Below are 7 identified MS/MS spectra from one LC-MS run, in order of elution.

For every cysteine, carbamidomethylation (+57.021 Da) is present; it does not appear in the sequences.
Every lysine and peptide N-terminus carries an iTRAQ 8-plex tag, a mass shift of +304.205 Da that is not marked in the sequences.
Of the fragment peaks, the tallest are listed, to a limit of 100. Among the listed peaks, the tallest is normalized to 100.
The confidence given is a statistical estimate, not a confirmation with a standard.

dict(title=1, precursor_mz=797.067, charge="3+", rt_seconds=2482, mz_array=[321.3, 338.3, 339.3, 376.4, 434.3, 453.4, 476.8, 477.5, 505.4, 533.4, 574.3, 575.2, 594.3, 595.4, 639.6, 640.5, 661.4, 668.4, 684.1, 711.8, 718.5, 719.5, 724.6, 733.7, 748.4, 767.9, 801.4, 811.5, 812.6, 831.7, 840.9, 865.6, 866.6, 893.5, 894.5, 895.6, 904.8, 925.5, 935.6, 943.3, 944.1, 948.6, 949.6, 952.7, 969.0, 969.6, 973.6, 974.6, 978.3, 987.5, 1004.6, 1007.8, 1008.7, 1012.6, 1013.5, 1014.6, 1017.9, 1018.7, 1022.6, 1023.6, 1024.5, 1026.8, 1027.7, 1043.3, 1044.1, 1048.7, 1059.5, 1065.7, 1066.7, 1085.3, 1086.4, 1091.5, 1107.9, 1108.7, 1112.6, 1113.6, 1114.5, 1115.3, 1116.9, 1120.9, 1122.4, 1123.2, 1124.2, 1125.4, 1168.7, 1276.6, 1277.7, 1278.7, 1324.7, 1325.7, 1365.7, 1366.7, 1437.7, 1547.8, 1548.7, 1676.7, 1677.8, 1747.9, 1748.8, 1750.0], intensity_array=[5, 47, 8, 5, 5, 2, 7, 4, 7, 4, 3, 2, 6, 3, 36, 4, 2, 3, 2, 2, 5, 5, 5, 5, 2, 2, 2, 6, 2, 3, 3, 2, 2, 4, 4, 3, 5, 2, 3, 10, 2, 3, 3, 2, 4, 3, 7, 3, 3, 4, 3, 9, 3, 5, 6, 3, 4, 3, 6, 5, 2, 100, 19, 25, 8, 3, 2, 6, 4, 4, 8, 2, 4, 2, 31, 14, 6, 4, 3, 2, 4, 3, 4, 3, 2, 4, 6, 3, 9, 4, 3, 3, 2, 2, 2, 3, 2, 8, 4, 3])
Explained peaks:
- y2, 338.3
- b1, 376.4
- y3, 453.4
- b2, 505.4
- b6^2, 533.4
- b8^2, 639.6
- b3, 668.4
- b10^2, 733.7
- y6, 811.5
- y6+i, 812.6
- b13^2, 904.8
- b5-17, 935.6
- y15^2, 943.3
- b5, 952.7
- y16^2, 1007.8
- b15^2, 1026.8
- b6-17, 1048.7
- b6, 1065.7
- b6+i, 1066.7
- y9, 1112.6
- y9+i, 1113.6
- b8, 1277.7
- b8+i, 1278.7
- y11, 1324.7
- y11+i, 1325.7
- y12, 1437.7
Sequence: AEYQRIPDSTITQEDYR
Confidence: almost certain, 99%

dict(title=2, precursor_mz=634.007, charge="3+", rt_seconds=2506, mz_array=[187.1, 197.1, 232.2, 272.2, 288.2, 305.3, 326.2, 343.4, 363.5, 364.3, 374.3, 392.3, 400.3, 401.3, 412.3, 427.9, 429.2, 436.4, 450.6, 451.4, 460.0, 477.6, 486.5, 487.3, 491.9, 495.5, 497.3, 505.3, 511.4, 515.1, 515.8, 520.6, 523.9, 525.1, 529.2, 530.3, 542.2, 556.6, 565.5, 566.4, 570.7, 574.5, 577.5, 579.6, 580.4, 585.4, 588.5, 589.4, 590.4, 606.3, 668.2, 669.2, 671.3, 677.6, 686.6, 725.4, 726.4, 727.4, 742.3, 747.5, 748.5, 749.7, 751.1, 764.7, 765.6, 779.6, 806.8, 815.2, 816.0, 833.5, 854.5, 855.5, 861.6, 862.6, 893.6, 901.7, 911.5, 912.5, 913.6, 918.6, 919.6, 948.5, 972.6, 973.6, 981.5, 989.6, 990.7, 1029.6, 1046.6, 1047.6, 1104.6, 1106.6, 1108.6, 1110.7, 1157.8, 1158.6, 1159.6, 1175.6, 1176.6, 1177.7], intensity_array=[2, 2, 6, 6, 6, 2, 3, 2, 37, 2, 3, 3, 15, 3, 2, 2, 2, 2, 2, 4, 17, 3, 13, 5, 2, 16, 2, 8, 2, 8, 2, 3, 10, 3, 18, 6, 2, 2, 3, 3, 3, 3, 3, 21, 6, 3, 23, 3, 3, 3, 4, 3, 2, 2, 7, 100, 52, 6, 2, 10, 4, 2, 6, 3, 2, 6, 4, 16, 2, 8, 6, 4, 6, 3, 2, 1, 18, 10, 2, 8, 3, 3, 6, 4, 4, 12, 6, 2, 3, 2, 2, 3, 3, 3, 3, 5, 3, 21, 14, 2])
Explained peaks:
- y2, 272.2
- y3-17, 326.2
- y7^2, 363.5
- b1, 392.3
- y4, 400.3
- y4+i, 401.3
- b6^2, 460.0
- y10^2, 491.9
- b7^2, 495.5
- b2, 505.3
- b8-18^2, 515.1
- b8^2, 523.9
- y5, 529.2
- y5+i, 530.3
- y12^2, 577.5
- b9-18^2, 579.6
- b9^2, 588.5
- y7, 725.4
- y7+i, 726.4
- b4, 747.5
- b4+i, 748.5
- b14^2, 815.2
- y8, 854.5
- y8+i, 855.5
- b5, 861.6
- b5+i, 862.6
- y9, 911.5
- y9+i, 912.5
- b6, 918.6
- b6+i, 919.6
- b7-17, 972.6
- b7-17+i, 973.6
- b7, 989.6
- b7+i, 990.7
- b8, 1046.6
- b8+i, 1047.6
- b9, 1175.6
- b9+i, 1176.6
Sequence: SLELNGAGEPVEGAPR
Confidence: almost certain, 99%

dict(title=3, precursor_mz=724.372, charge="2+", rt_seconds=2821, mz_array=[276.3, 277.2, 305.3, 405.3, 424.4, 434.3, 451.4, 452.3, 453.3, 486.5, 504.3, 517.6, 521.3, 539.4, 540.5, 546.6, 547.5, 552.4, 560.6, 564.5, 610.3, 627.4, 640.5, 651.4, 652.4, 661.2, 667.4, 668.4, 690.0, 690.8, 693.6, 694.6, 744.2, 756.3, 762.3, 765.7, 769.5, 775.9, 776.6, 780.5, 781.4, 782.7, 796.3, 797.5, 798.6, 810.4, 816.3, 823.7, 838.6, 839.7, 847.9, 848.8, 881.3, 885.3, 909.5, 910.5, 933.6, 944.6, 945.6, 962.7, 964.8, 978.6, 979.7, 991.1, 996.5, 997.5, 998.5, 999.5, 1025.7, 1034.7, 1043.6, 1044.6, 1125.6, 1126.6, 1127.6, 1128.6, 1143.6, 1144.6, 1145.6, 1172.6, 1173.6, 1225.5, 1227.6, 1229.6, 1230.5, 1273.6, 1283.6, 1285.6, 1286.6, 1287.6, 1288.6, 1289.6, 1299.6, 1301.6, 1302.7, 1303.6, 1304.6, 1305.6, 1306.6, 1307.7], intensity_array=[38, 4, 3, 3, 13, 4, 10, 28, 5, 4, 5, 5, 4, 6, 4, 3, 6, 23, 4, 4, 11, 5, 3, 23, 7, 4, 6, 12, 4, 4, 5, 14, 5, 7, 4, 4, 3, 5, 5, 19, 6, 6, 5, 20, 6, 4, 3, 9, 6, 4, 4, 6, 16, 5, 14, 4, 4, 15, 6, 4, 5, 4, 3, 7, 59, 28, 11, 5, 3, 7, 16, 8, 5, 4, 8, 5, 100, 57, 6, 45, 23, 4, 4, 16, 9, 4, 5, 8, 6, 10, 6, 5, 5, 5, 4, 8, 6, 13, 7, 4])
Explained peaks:
- y2, 276.3
- y3, 405.3
- a1, 424.4
- b1, 452.3
- b1+i, 453.3
- y4, 504.3
- b2-18, 521.3
- b2, 539.4
- a3, 640.5
- y5, 651.4
- y5+i, 652.4
- b3, 668.4
- a4, 769.5
- y6, 780.5
- y6+i, 781.4
- b4, 797.5
- b4+i, 798.6
- y7, 909.5
- y7+i, 910.5
- b5, 944.6
- b5+i, 945.6
- y8-18, 978.6
- y8, 996.5
- y8+i, 997.5
- b6, 1043.6
- b6+i, 1044.6
- b7, 1172.6
- b7+i, 1173.6
- b8, 1273.6
Sequence: FSEEFVETR
Confidence: almost certain, 99%

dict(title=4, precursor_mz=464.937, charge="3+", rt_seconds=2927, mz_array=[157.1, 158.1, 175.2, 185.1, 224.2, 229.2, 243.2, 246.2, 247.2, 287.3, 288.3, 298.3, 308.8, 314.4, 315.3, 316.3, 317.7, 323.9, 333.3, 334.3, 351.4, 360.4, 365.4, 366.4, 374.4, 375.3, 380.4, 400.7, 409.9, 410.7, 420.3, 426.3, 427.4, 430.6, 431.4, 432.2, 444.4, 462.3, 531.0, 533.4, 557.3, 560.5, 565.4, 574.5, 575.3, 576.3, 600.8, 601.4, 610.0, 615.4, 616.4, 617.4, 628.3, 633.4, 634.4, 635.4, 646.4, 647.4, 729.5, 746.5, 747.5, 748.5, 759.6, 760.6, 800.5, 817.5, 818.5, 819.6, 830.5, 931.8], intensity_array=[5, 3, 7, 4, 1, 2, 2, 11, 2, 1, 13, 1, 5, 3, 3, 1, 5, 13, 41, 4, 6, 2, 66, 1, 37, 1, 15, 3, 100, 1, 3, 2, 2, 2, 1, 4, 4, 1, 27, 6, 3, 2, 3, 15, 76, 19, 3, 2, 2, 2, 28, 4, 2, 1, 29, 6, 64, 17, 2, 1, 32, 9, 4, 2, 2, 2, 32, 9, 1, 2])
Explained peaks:
- y1-18, 157.1
- y1, 175.2
- y2, 246.2
- y5^2, 288.3
- y6^2, 323.9
- y3, 333.3
- b4^2, 374.4
- y7^2, 380.4
- b5^2, 409.9
- b1, 420.3
- y4-18, 444.4
- b7^2, 531.0
- b2, 533.4
- b8-18^2, 565.4
- b8^2, 574.5
- y5, 575.3
- y5+i, 576.3
- b3-18, 616.4
- b3-18+i, 617.4
- b3, 634.4
- b3+i, 635.4
- y6, 646.4
- y6+i, 647.4
- b4, 747.5
- b4+i, 748.5
- y7, 759.6
- y7+i, 760.6
- b5-18, 800.5
- b5, 818.5
- b5+i, 819.6
Sequence: DLTIAIESAR
Confidence: almost certain, 99%

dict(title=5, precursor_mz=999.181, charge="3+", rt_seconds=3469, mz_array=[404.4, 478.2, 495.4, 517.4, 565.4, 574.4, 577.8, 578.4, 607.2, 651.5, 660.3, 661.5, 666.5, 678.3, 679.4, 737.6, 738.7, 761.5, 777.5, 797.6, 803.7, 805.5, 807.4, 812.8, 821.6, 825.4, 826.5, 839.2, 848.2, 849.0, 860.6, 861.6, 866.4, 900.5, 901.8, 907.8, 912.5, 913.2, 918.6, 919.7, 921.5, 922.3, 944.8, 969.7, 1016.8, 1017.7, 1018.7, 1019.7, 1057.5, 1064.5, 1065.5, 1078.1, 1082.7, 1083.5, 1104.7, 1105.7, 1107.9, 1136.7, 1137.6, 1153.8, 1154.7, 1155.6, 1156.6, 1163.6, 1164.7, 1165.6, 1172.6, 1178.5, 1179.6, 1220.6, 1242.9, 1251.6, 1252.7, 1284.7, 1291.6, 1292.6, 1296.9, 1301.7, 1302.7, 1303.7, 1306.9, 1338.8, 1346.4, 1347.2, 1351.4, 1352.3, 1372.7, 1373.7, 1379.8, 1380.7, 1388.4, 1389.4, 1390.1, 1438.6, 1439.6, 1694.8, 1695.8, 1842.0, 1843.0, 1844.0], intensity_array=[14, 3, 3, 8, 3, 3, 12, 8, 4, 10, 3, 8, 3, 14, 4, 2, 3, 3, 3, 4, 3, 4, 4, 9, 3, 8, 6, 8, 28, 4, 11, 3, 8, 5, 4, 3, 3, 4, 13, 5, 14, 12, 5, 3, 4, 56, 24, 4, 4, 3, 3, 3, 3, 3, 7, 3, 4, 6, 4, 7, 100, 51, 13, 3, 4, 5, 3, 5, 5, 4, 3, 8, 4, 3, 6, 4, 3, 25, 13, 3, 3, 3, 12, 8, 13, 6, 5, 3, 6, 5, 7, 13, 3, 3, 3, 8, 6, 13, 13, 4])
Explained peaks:
- b1, 404.4
- b2, 517.4
- b3, 574.4
- y7^2, 577.8
- y8^2, 651.5
- b4, 661.5
- b6, 805.5
- b13^2, 812.8
- b14-18^2, 839.2
- b14^2, 848.2
- b7, 918.6
- b7+i, 919.7
- b15^2, 921.5
- b8, 1017.7
- b8+i, 1018.7
- y6, 1057.5
- b9, 1104.7
- b9+i, 1105.7
- y7-18, 1136.7
- y7, 1154.7
- y7+i, 1155.6
- y8-17, 1284.7
- y21^2, 1296.9
- y8, 1301.7
- y8+i, 1302.7
- b20^2, 1351.4
- y9, 1372.7
- y9+i, 1373.7
- b11, 1379.8
- b11+i, 1380.7
- b15, 1842.0
- b15+i, 1843.0
Sequence: VLGSGSLVSM[Oxidation]QDEAFPACKVEF
Confidence: almost certain, 99%

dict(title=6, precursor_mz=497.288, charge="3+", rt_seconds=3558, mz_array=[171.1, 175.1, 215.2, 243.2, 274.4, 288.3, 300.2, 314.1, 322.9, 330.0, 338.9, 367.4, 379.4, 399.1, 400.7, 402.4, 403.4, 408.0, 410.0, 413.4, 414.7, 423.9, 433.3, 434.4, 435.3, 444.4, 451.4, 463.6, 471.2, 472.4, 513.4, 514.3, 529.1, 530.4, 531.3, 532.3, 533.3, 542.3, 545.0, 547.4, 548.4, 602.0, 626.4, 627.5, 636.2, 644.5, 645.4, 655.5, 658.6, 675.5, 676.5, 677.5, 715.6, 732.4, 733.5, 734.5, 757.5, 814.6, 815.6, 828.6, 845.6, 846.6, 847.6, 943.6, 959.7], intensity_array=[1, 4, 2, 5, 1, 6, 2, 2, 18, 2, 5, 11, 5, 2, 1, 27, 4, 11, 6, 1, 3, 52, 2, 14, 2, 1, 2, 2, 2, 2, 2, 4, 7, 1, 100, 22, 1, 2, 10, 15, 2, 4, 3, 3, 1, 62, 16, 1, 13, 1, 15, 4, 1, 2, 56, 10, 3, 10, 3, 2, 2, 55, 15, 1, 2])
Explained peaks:
- y1, 175.1
- y2, 288.3
- y5^2, 322.9
- b4^2, 367.4
- y6^2, 379.4
- y3, 402.4
- y3+i, 403.4
- y7^2, 408.0
- b5^2, 423.9
- b1, 434.4
- b1+i, 435.3
- y8^2, 472.4
- y4-17, 514.3
- y9^2, 529.1
- y4, 531.3
- y4+i, 532.3
- b7^2, 545.0
- b2, 547.4
- b2+i, 548.4
- b8^2, 602.0
- y5-18, 626.4
- y5-17, 627.5
- y5, 644.5
- y5+i, 645.4
- b9^2, 658.6
- b3, 676.5
- b3+i, 677.5
- b4, 733.5
- b4+i, 734.5
- y6, 757.5
- y7, 814.6
- y7+i, 815.6
- b5-18, 828.6
- b5, 846.6
- b5+i, 847.6
- y8, 943.6
- b6, 959.7
Sequence: EIEGLLENIR
Confidence: almost certain, 99%

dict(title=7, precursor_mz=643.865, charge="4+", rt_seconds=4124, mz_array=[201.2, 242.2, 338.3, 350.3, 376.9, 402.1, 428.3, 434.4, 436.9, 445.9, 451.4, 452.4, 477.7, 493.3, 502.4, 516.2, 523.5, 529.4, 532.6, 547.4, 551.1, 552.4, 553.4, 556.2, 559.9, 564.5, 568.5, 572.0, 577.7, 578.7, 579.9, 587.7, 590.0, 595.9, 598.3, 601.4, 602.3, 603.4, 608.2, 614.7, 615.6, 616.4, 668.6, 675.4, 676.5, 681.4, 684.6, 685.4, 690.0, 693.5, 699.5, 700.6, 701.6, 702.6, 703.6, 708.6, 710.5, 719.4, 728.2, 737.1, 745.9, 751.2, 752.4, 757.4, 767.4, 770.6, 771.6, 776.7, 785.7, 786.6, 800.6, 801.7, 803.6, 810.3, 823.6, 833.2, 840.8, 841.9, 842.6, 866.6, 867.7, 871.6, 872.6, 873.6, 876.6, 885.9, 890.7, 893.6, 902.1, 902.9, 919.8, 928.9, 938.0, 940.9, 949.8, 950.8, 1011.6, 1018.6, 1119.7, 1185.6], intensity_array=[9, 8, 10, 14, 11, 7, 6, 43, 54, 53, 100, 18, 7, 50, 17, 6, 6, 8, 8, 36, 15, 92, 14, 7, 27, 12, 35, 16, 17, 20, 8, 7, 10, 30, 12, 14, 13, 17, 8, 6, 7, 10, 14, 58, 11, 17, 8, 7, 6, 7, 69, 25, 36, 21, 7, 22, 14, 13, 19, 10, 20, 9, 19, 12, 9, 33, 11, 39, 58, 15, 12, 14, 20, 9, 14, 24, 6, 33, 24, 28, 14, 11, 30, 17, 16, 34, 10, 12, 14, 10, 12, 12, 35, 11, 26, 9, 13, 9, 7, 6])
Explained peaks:
- b1, 434.4
- y1, 451.4
- y1+i, 452.4
- b2-18, 529.4
- b2, 547.4
- y2, 552.4
- y2+i, 553.4
- b3, 675.4
- b3+i, 676.5
- y10^2, 684.6
- y3, 699.5
- y3+i, 700.6
- b10-18^2, 701.6
- b10^2, 710.5
- y11^2, 728.2
- b11-18^2, 737.1
- b11^2, 745.9
- y4, 770.6
- y4+i, 771.6
- y12^2, 785.7
- b4, 803.6
- y13^2, 841.9
- b13^2, 866.6
- b5-18, 872.6
- b5-18+i, 873.6
- y14^2, 885.9
- b5, 890.7
- b14^2, 902.1
- b15^2, 938.0
- y15^2, 949.8
Sequence: ELQQSLDSTLAQLAAFTK
Confidence: almost certain, 99%

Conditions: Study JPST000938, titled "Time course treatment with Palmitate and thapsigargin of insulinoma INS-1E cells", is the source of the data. The sample was sourced from Rattus rattus. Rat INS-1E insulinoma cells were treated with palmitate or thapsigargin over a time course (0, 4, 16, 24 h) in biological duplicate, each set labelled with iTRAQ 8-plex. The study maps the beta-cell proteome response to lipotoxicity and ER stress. Digestion enzyme: trypsin. The mass spectrometer used was LTQ Orbitrap Velos, with CID as the fragmentation method. MS2 resolution: low (0.5 m/z tolerance).